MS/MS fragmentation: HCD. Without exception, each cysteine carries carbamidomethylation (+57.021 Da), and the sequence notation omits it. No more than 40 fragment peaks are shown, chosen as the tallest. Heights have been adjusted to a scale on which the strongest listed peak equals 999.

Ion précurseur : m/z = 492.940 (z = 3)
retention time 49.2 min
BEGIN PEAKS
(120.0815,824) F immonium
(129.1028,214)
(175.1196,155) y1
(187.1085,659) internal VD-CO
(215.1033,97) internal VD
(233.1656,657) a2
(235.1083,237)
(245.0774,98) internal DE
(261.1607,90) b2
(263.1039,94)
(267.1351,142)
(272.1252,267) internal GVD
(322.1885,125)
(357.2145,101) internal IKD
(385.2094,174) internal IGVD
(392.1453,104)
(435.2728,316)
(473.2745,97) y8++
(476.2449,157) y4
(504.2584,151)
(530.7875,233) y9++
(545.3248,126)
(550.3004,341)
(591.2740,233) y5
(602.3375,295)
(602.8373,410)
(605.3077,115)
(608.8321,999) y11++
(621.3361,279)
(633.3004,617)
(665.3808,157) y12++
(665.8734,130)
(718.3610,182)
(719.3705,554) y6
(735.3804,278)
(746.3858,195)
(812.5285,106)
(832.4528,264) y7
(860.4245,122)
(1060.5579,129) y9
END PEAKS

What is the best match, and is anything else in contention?
FIGVDLIKDEATR
Probability: 0.99
Alternative assignments: none close

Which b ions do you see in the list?
b2.